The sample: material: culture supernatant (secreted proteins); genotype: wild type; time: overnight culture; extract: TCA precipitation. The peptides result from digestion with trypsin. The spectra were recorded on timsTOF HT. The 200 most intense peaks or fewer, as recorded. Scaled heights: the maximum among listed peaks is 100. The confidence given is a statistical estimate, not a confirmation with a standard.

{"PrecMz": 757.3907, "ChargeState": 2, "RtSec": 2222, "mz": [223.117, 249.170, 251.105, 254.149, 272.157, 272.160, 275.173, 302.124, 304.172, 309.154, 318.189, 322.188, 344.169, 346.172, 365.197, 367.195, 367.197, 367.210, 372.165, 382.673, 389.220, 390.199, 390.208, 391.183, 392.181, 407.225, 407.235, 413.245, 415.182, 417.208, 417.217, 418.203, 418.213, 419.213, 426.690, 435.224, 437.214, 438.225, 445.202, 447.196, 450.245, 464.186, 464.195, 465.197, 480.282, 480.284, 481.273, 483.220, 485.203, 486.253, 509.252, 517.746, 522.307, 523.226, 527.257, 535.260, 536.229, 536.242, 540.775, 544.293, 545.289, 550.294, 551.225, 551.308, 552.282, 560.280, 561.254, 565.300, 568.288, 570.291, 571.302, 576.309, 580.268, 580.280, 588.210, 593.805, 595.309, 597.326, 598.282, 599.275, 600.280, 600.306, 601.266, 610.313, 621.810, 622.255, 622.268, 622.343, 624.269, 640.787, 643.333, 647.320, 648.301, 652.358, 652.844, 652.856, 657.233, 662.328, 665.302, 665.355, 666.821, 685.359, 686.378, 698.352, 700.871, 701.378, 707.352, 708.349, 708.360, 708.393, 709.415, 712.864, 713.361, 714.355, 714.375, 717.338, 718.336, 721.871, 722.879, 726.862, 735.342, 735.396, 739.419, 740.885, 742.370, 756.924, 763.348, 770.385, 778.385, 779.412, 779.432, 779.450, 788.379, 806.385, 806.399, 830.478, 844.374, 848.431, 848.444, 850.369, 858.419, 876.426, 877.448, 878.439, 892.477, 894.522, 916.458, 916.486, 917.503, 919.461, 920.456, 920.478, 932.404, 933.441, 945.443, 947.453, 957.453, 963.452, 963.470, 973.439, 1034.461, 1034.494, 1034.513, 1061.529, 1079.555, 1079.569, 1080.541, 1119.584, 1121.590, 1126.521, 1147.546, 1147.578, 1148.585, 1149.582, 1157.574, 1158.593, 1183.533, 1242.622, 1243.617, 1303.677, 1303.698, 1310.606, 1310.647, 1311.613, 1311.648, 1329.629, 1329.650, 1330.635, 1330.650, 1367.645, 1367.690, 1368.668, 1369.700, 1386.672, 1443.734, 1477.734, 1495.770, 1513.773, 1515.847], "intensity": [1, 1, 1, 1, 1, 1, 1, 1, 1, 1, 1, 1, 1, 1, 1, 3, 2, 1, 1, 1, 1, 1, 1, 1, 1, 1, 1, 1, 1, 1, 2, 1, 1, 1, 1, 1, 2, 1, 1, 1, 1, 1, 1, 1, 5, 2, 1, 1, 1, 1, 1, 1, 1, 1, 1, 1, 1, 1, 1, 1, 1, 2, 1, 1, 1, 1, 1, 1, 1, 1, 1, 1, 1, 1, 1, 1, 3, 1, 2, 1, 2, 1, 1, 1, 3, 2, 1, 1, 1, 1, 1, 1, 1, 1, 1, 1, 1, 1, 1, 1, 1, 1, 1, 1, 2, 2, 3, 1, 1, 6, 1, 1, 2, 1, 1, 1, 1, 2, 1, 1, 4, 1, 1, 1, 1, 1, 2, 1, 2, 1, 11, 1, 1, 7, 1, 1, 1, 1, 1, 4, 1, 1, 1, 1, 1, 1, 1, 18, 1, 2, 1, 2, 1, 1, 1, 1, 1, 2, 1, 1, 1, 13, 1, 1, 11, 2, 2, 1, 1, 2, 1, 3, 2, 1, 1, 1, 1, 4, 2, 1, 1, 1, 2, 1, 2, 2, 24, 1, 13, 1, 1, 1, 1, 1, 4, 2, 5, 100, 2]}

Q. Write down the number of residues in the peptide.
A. Residues: 13.

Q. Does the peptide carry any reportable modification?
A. The answer is no.

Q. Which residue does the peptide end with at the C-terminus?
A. Lysine [K].

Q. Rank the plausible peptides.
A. {"ALSYYHAIDIYGK": "99%"}

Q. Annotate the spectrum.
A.
int. SY 251.105
b3-H2O+ 254.149
b3+ 272.160
int. HAI 322.188
y3+ 367.197
int. YHA 372.165
int. DIY 392.181
b4-H2O+ 417.217
b4+ 435.224
int. HAID 437.214
int. YYH 464.195
y4+ 480.282
b9++ 517.746
int. SYYH 551.225
a5+ 570.291
b5-H2O+ 580.280
y5+ 595.309
b5+ 598.282
y10++ 621.810
a6+ 707.352
a6+ 13C 708.349
a6+ 13C 708.360
y6+ 708.393
y12-H2O++ 712.864
y12-NH3++ 713.361
b6-H2O+ 717.338
b6-H2O+ 13C 718.336
y12++ 721.871
b6+ 735.342
a7+ 778.385
y7+ 779.432
b7-H2O+ 788.379
b7+ 806.385
y8+ 916.486
b8+ 919.461
b9+ 1034.494
y9-H2O+ 1061.529
y9+ 1079.555
a10+ 1119.584
b10+ 1147.578
b10+ 13C 1148.585
b10+ 13C2 1149.582
y10+ 1242.622
y10+ 13C 1243.617
b11+ 1310.647
b11+ 13C 1311.648
y11+ 1329.650
y11+ 13C 1330.650
b12+ 1367.645
p+ 1513.773

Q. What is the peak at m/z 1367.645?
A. Ion: b12+. m/z: 1367.645. Corresponds to the first 12 residues (ALSYYHAIDIYG), charge 1+.

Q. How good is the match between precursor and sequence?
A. The deviation from the calculated m/z of 757.3879 is +3.7 ppm.

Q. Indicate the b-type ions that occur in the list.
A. b3, b4, b5, b6, b7, b8, b9, b10, b11 and b12.

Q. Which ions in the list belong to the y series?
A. y3, y4, y5, y6, y7, y8, y9, y10, y11 and y12.